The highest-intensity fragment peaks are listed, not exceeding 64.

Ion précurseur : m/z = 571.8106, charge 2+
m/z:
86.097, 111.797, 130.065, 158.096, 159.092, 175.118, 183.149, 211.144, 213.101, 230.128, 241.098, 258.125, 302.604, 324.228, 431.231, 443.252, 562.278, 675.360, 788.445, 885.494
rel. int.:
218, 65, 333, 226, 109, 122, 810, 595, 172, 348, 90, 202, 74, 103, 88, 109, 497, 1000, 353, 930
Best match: WAPLLMQQR
Reliability: secure, 99%
Error: +0.0 ppm; Share of listed intensity explained: 85%; Neutral mass: 1141.607 Da; Order not fixed by the main ion series: W1-A2
Explained peaks: immonium L/I = 86.097; immonium W = 159.092; y1 = 175.118; internal PL-CO = 183.149; internal PL = 211.144; a2 = 230.128; b2 = 258.125; internal PLL = 324.228; y3 = 431.231; y7^2+ = 443.252; y4 = 562.278; y5 = 675.360; y6 = 788.445; y7 = 885.494

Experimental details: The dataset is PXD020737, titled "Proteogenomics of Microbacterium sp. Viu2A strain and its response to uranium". Sample from Microbacterium sp. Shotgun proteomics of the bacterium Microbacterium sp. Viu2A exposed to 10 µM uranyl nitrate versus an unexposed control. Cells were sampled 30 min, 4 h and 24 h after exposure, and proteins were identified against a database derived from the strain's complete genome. Conditions of this sample: strain: Viu2A. The enzyme used for digestion was trypsin. Instrument for these spectra: Q Exactive HF.